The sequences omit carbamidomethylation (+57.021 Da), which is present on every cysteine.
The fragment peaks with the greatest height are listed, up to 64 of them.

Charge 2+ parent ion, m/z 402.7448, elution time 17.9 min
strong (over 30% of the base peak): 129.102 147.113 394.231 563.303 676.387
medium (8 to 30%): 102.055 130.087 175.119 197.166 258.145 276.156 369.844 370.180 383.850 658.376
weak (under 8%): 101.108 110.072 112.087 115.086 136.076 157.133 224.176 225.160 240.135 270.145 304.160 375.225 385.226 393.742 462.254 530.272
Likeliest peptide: KLTSVEK (99%)
PTMs: none
Elemental formula: C35H65N9O12
Theoretical neutral mass: 803.4753 Da
Intensity explained: 78%
Bonds covered: 6 of 6
Observed mass: 803.475 Da
Order not fixed by the main ion series: none
Fragment matches: 147.113 y1 +K; 276.156 y2 +E; 375.225 y3 +V; 462.254 y4 +S; 563.303 y5 +T; 676.387 y6 +L; 658.376 b6; 129.102 y1-H2O; 130.087 y1-NH3; 258.145 y2-H2O; 224.176 b2-H2O; 225.160 b2-NH3; 101.108 a1; 393.742 prec-H2O 2+; 394.231 prec-NH3 2+; 102.055 Imm-E

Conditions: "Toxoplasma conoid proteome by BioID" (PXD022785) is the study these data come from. organism=Toxoplasma gondii RH. Sample conditions: strain: RH Δku80 TATi; material: tachyzoites; treatment: biotin; dose: 150 µM; time: 24 h; medium: ED1 medium in human foreskin fibroblasts; extract: streptavidin pulldown. The digest was prepared with trypsin. These spectra were measured on Q Exactive.